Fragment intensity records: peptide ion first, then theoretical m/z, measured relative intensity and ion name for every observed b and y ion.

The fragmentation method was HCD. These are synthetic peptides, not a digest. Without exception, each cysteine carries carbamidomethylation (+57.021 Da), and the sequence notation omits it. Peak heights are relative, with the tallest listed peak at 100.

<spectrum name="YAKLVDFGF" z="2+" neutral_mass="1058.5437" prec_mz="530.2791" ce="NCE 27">
<masses>166.086 223.108 235.108 345.695 363.203 370.176 447.740 476.287 485.203 575.355 584.271 690.382 697.356 825.451 837.451 894.472 896.488</masses>
<heights>100 78 24 2 6 11 4 14 7 29 3 28 2 34 32 50 17</heights>
<annotation>"y1" "y2" "b2" "b6 2+" "b3" "y3" "b8 2+" "b4" "y4" "b5" "y5" "b6" "y6" "y7" "b7" "b8" "y8"</annotation>
</spectrum>

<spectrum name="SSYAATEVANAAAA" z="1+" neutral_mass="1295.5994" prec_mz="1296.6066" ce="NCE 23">
<masses>480.209 587.315 710.299 809.368 880.405 994.448 1065.485 1136.522 1207.559</masses>
<heights>7 5 17 33 23 18 100 56 35</heights>
<annotation>"b5" "y7" "b7" "b8" "b9" "b10" "b11" "b12" "b13"</annotation>
</spectrum>

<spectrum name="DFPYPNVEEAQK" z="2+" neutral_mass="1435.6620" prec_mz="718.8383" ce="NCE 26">
<masses>147.113 263.103 275.171 346.208 360.155 457.733 475.251 523.219 539.264 587.791 604.294 661.325 703.362 817.405 914.458 1077.521 1174.574</masses>
<heights>4 11 1 2 17 34 3 3 7 84 4 4 2 4 100 8 19</heights>
<annotation>"y1" "b2" "y2" "y3" "b3" "y8 2+" "y4" "b4" "y9 2+" "y10 2+" "y5" "y11 2+" "y6" "y7" "y8" "y9" "y10"</annotation>
</spectrum>

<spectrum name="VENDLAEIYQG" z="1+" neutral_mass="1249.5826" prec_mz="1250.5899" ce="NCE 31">
<masses>204.098 229.118 343.161 367.161 458.188 571.272 642.309 771.352 884.436</masses>
<heights>22 51 86 26 100 45 57 81 17</heights>
<annotation>"y2" "b2" "b3" "y3" "b4" "b5" "b6" "b7" "b8"</annotation>
</spectrum>

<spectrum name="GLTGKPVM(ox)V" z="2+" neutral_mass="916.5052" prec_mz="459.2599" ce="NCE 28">
<masses>118.086 171.113 265.122 272.160 374.207 400.720 461.243 589.338 646.359 653.398 747.407 800.433</masses>
<heights>17 35 22 8 7 7 44 7 38 11 100 11</heights>
<annotation>"y1" "b2" "y2" "b3" "y7 2+" "b8 2+" "y4" "y5" "y6" "b7" "y7" "b8"</annotation>
</spectrum>

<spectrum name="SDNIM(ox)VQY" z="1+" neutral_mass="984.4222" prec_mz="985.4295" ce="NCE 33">
<masses>203.066 310.140 317.109 409.208 430.193 556.244 577.229 676.297</masses>
<heights>12 29 92 4 100 13 95 28</heights>
<annotation>"b2" "y2" "b3" "y3" "b4" "y4" "b5" "b6"</annotation>
</spectrum>

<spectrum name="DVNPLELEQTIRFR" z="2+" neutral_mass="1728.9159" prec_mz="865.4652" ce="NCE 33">
<masses>175.119 215.103 329.146 426.198 531.806 701.396 758.418 807.952 820.479 1062.605 1401.785</masses>
<heights>18 12 12 6 18 47 24 100 12 6 6</heights>
<annotation>"y1" "b2" "b3" "b4" "y8 2+" "y11 2+" "y12 2+" "y13 2+" "y6" "y8" "y11"</annotation>
</spectrum>

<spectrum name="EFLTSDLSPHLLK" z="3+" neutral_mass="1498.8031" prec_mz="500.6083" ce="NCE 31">
<masses>147.113 187.144 255.674 260.197 277.118 304.200 347.716 373.281 390.202 404.258 461.771 491.250 505.287 510.340 555.811 607.393 612.353 693.309 694.425 807.509 922.536 1009.568 1110.615</masses>
<heights>19 24 3 15 25 17 11 16 3 15 15 1 42 19 40 100 5 2 79 35 41 34 8</heights>
<annotation>"y1" "y3 2+" "y4 2+" "y2" "b2" "y5 2+" "y6 2+" "y3" "b3" "y7 2+" "y8 2+" "b4" "y9 2+" "y4" "y10 2+" "y5" "y11 2+" "b6" "y6" "y7" "y8" "y9" "y10"</annotation>
</spectrum>

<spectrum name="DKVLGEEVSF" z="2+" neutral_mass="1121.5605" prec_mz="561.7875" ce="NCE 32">
<masses>166.086 244.129 253.118 343.198 386.198 456.282 479.248 513.303 642.346 771.388 870.457 957.489</masses>
<heights>100 11 79 13 3 19 6 4 12 35 16 10</heights>
<annotation>"y1" "b2" "y2" "b3" "b7 2+" "b4" "b9 2+" "b5" "b6" "b7" "b8" "b9"</annotation>
</spectrum>

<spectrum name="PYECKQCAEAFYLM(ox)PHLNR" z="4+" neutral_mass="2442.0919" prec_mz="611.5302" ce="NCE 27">
<masses>175.119 261.123 289.162 318.682 390.166 392.200 402.246 448.742 483.694 519.213 530.274 539.305 550.197 583.734 589.276 603.808 619.252 631.975 636.358 639.327 678.292 685.318 692.787 703.848 728.333 739.366 774.318 782.687 806.350 819.382 830.860 896.477 1059.540 1237.498</masses>
<heights>7 19 7 21 9 5 7 8 6 5 19 5 3 9 6 21 7 3 100 17 8 14 16 14 28 12 19 27 3 6 5 10 7 2</heights>
<annotation>"y1" "b2" "y2" "y5 2+" "b3" "y6 2+" "y3" "y7 2+" "b7 2+" "b8 2+" "y8 2+" "y4" "b4" "b9 2+" "y14 3+" "y9 2+" "b10 2+" "y15 3+" "y5" "y10 2+" "b5" "y16 3+" "b11 2+" "y11 2+" "y17 3+" "y12 2+" "b12 2+" "y18 3+" "b6" "y13 2+" "b13 2+" "y7" "y8" "b10"</annotation>
</spectrum>